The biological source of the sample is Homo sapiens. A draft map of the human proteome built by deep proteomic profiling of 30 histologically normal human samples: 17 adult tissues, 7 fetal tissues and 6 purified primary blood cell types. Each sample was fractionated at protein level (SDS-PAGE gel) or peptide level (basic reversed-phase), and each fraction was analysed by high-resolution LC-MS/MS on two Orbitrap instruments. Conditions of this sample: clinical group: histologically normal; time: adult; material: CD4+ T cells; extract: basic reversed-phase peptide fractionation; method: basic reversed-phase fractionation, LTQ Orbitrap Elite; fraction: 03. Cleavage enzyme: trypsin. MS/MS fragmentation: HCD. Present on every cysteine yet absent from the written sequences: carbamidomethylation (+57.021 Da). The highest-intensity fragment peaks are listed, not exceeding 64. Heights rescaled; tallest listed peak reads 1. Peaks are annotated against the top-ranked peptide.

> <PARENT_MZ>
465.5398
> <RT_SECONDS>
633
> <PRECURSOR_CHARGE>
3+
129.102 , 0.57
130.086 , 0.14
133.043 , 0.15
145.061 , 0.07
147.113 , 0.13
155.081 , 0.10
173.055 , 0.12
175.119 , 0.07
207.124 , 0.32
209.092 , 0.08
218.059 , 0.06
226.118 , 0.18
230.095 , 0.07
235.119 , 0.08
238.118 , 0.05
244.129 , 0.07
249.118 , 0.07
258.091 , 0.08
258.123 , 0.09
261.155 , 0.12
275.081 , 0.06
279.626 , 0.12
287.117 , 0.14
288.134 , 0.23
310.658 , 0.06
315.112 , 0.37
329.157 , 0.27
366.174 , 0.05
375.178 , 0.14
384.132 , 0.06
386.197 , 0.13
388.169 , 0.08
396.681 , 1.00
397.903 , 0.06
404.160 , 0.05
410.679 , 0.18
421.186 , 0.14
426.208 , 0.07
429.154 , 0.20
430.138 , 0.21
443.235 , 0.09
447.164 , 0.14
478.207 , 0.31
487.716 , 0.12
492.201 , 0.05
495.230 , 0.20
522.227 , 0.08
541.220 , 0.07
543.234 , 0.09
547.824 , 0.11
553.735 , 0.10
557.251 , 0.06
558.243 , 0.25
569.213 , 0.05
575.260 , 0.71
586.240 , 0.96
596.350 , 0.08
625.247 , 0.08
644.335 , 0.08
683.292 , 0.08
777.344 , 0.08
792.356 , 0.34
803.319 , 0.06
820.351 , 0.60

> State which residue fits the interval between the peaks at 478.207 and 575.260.
The residue matching the gap of 97.053 is proline (P), residue mass 97.053.

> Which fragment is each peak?
y1 at 147.113, y2 at 261.155, y3 at 421.186, y4 at 478.207, y5 at 575.260, y5²⁺ at 288.134, b1 at 173.055, b2 at 329.157, b3 at 426.208, b4 at 586.240, b5 at 683.292, b6 at 820.351, b6²⁺ at 410.679, b8²⁺ at 487.716, y1-H2O at 129.102, y1-NH3 at 130.086, y2-NH3 at 244.129, y3-NH3 at 404.160, b4-NH3 at 569.213, b6-NH3 at 803.319, a1 at 145.061, a4 at 558.243, a6 at 792.356, int(PG) at 155.081, int(PH-CO) at 207.124, int(GC) at 218.059, int(PC-CO) at 230.095, int(PH) at 235.119, int(PC) at 258.091, int(CN) at 275.081, int(PGC) at 315.112, int(PGCN) at 429.154, int(PCPH) at 492.201, immonium C(cam) at 133.043

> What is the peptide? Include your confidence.
[+43.0058]-ERPCPHPGCNK, 0.99

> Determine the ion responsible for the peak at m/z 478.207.
m/z 478.207 corresponds to y4, i.e. the last 4 residues (GCNK), charge 1+.